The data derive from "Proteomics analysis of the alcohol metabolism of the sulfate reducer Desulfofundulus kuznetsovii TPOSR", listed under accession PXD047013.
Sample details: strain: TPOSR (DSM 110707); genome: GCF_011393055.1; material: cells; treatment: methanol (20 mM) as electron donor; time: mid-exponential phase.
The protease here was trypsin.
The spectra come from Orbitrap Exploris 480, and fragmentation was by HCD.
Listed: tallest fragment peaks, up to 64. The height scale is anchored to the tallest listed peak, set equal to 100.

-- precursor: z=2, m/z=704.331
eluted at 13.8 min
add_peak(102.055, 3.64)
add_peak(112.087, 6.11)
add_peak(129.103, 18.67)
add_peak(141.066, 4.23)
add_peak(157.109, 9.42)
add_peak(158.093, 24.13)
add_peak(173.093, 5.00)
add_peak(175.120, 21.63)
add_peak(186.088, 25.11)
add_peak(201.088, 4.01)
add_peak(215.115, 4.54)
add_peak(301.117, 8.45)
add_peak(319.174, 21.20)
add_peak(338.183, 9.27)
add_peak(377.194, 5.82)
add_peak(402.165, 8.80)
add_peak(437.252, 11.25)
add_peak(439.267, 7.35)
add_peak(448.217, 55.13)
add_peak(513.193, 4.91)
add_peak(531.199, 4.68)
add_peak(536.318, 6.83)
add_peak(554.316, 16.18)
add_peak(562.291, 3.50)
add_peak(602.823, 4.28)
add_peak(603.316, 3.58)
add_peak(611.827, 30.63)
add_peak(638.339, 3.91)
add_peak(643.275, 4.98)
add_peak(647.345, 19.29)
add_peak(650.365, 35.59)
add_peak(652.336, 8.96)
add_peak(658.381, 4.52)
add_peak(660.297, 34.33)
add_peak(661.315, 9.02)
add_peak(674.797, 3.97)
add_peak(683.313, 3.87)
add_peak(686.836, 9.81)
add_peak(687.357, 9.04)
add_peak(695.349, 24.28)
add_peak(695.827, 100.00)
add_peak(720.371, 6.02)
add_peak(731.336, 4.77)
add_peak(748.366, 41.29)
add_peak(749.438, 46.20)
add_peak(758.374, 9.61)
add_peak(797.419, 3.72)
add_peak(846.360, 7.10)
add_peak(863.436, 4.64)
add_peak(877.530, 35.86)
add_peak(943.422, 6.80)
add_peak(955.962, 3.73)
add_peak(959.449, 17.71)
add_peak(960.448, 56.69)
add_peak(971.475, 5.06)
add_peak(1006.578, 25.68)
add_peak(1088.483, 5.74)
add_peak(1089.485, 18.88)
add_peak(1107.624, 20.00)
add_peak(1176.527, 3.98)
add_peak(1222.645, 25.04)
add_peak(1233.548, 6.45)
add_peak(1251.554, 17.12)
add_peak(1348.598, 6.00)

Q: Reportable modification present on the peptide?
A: No.

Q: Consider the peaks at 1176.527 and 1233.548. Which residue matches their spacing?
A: Here the gap is 57.021, a match for glycine (G) with its residue mass of 57.021.

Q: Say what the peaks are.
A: 175.120 y1 | 319.174 y3 | 448.217 y4 | 660.297 y6 | 846.360 y8 | 959.449 y9 | 1088.483 y10 | 1251.554 y11 | 748.366 b6 | 960.448 b8 | 1089.485 b9 | 1176.527 b10 | 1233.548 b11 | 157.109 y1-H2O | 158.093 y1-NH3 | 215.115 y2-NH3 | 643.275 y6-NH3 | 731.336 b6-NH3 | 943.422 b8-NH3 | 720.371 a6 | 695.827 p-NH3++ | 102.055 imm(E) | 112.087 imm(R-NH3)

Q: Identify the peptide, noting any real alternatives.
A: RYELGEPDESGR
Match confidence: near certain, 99%

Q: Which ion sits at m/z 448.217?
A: The peak at m/z 448.217 is y4: the last 4 residues (ESGR), charge 1+.

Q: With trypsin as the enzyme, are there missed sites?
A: Number missed: 1, directly after R1.